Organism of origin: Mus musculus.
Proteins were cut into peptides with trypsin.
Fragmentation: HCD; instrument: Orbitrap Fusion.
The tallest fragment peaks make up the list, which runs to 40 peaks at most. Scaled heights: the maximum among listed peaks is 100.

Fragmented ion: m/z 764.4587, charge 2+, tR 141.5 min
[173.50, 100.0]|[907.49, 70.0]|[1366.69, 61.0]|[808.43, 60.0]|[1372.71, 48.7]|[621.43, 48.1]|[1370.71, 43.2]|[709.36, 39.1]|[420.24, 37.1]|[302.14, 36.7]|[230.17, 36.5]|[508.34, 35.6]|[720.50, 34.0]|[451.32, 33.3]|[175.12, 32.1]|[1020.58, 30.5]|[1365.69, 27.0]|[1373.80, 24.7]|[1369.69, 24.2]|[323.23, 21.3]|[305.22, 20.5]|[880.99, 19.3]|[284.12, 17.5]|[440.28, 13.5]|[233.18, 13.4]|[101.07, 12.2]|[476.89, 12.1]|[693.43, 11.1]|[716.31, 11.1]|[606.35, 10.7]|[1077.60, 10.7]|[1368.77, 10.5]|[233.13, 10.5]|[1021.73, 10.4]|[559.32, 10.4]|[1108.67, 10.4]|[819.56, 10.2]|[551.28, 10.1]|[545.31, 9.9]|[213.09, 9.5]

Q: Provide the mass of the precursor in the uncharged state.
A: Using (m/z − 1.00728) × 2, the mass is 1526.903 Da.

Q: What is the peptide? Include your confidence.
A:
  [TMTpro]-DMGTVVLGK[TMTpro], 99%

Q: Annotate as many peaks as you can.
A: 305.22 whole tag | 420.24 b1+ | 451.32 y1+ | 508.34 y2+ | 551.28 b2+ | 621.43 y3+ | 709.36 b4+ | 720.50 y4+ | 808.43 b5+ | 819.56 y5+ | 907.49 b6+ | 1020.58 b7+ | 1077.60 b8+